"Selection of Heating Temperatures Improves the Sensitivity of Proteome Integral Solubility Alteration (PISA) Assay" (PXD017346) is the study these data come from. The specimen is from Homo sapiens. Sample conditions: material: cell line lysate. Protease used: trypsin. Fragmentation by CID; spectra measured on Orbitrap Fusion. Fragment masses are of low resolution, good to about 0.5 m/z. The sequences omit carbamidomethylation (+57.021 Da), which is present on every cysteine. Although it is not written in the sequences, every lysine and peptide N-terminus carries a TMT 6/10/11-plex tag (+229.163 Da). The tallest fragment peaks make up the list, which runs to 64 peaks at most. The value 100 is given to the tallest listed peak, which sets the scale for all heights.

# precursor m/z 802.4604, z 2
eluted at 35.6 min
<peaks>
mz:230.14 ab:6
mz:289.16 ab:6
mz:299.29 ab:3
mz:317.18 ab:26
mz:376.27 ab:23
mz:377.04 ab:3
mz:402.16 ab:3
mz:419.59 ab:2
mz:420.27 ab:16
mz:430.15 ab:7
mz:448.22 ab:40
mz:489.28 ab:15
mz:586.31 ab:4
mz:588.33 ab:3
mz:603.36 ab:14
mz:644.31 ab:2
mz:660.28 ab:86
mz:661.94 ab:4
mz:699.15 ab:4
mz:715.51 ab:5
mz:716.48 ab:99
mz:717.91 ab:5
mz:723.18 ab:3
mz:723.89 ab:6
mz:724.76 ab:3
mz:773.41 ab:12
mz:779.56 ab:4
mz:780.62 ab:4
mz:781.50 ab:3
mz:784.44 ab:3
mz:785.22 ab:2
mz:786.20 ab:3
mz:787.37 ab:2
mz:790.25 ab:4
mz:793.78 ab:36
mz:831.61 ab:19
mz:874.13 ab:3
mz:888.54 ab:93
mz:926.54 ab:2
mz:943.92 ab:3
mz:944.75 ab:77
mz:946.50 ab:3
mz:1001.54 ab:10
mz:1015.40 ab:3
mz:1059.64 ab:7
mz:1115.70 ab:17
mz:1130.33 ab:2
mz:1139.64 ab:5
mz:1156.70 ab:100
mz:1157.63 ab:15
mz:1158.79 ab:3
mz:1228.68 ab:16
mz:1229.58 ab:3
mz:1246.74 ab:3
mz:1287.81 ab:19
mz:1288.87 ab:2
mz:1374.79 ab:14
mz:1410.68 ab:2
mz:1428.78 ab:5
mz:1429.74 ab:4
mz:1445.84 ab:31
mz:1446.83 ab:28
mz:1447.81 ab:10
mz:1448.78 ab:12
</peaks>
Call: SMPDIDLNLK, probability 0.50; else SMPDLDLNLK, probability 0.50
Precursor neutral mass: 1602.906 Da
Explained peaks under the best match:
| m/z | ion |
|---|---|
| 289.16 | a1 |
| 317.18 | b1 |
| 376.27 | y1 |
| 420.27 | a2 |
| 430.15 | b2-H2O |
| 448.22 | b2 |
| 489.28 | y2 |
| 586.31 | y3-NH3 |
| 603.36 | y3 |
| 644.31 | y9++ |
| 660.28 | b4 |
| 716.48 | y4 |
| 773.41 | b5 |
| 793.78 | precursor-H2O++ |
| 831.61 | y5 |
| 888.54 | b6 |
| 926.54 | y6-H2O |
| 944.75 | y6 |
| 1001.54 | b7 |
| 1059.64 | y7 |
| 1115.70 | b8 |
| 1139.64 | y8-NH3 |
| 1156.70 | y8 |
| 1157.63 | y8 13C |
| 1228.68 | b9 |
| 1229.58 | b9 13C |
| 1287.81 | y9 |
| 1288.87 | y9 13C |